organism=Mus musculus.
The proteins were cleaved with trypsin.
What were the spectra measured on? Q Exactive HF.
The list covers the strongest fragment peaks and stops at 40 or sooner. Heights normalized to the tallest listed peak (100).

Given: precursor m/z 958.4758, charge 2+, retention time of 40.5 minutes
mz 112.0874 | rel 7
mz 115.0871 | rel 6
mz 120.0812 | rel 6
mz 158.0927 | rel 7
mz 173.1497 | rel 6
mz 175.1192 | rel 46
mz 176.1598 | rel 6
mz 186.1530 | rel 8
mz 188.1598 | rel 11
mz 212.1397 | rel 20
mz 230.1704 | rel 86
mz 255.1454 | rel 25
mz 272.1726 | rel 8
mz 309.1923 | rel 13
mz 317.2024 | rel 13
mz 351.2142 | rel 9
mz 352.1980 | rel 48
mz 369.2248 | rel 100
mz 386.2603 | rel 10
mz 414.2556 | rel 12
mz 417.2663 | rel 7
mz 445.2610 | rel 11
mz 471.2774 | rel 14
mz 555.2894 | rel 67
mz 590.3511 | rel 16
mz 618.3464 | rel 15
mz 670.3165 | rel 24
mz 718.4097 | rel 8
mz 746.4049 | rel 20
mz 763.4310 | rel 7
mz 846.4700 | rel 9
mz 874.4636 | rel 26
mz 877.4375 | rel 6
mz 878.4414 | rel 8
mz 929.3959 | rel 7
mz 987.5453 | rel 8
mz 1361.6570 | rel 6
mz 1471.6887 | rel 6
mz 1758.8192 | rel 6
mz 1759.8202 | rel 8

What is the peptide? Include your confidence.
{"[+229.1629]-PSGFQQIGSDDGEPPR": "near certain, 99%"}

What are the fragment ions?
{"y3": 369.2248, "tag ion": 230.1704, "y5": 555.2894, "y3-NH3": 352.1980, "y1": 175.1192, "b6": 874.4636, "y2-NH3": 255.1454, "y6": 670.3165, "b5": 746.4049, "a4": 590.3511, "b4": 618.3464, "b3": 471.2774, "b2": 414.2556, "a2": 386.2603, "y3-H2O": 351.2142, "a6": 846.4700, "a5": 718.4097, "b7": 987.5453, "y2": 272.1726, "imm(R-NH3)": 112.0874, "y9": 929.3959, "y1-NH3": 158.0927, "b11": 1361.6570, "imm(F)": 120.0812}

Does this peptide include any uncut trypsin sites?
The peptide contains none.

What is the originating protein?
Solute carrier family 2, facilitated glucose transporter member 4 (Slc2a4, P14142), residues 2 to 17.

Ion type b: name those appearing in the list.
b2, b3, b4, b5, b6, b7 and b11.